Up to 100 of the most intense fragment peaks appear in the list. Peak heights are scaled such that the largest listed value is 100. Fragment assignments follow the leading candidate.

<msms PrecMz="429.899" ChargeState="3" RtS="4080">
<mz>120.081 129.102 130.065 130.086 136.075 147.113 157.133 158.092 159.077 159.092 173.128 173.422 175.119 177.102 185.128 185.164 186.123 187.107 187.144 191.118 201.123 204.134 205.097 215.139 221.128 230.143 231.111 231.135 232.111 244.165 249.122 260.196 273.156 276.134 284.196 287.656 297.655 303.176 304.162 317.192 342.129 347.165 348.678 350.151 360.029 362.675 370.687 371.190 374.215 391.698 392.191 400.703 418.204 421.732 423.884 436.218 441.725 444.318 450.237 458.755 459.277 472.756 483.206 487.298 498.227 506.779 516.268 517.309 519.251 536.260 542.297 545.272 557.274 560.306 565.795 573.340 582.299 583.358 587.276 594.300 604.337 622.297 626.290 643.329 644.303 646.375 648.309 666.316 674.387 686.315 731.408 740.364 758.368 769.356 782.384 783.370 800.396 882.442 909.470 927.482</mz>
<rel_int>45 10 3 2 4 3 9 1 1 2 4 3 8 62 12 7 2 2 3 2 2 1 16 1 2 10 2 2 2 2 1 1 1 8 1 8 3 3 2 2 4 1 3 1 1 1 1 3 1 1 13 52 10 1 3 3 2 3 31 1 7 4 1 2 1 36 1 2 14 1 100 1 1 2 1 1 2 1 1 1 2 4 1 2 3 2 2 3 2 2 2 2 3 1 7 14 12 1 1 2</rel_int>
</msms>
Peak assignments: 175.119 y1+ +R; 303.176 y2+ +Q; 459.277 y3+ +R; 230.143 y3++; 287.656 y4++ +D; 800.396 y6+ +PE; 400.703 y6++; 450.237 y7++ +V; 506.779 y8++ +L; 542.297 y9++ +A; 205.097 b2+ +GF; 276.134 b3+ +A; 158.092 y1-NH3+; 557.274 y4-NH3+; 686.315 y5-NH3+; 782.384 y6-H2O+; 783.370 y6-NH3+; 391.698 y6-H2O++; 392.191 y6-NH3++; 882.442 y7-NH3+; 441.725 y7-NH3++; 177.102 a2+; 157.133 int. AL-CO; 185.128 int. AL; 284.196 int. ALV; 342.129 int. PED; 498.227 int. PEDR; 626.290 int. PEDRQ; 120.081 Imm-F
Ranking:
1) GFALVPEDRQR (almost certain, 99%)
Mods: none
Chemical formula: C56H90N18O17
Calculated monoisotopic mass: 1286.6731 Da
Share of listed intensity explained: 73%
Cleavages seen: 8 of 10
Species: Enterocloster hominis
Order taken from the database: G1-F2, P6-E7
Probably mixed in: SGKYWFTNER, charge 3, m/z 429.88; its peaks: 273.156 b3+; 304.162 y2+; 418.204 y3+; 436.218 b4+; 519.251 y4+; 622.297 b5+; 666.316 y5+

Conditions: Recorded for this sample: material: cell lysate; treatment: vehicle (DMSO); time: 4 h. Proteins were cut into peptides with trypsin. These spectra were measured on Orbitrap Fusion.